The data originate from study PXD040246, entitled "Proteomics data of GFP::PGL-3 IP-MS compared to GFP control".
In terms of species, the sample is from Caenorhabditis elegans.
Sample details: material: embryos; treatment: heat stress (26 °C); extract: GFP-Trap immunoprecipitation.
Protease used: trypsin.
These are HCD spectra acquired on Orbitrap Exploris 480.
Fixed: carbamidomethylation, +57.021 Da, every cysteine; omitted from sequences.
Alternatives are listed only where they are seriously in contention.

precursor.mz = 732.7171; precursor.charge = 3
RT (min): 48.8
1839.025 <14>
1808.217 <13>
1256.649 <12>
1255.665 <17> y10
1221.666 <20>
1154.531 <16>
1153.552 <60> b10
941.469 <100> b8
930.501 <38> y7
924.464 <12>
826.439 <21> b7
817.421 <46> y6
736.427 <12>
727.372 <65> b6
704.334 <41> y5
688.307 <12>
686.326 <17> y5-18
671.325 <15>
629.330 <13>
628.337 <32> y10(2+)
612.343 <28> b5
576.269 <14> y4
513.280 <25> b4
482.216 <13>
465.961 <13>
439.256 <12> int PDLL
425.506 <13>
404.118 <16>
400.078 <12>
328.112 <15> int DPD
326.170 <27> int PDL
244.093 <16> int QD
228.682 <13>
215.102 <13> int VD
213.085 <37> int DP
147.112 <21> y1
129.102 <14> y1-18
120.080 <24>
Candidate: RQDIVDVDPDLLLQEYHK
Conf.: 99%
Next best: none in contention
Precursor error: +3.3 ppm; Explained intensity: 73%; Cleavages seen: 11 of 17; Source protein: Cullin-2 (cul-2, Q17390); Order taken from the database: R1-I4, P9-D10, E15-H17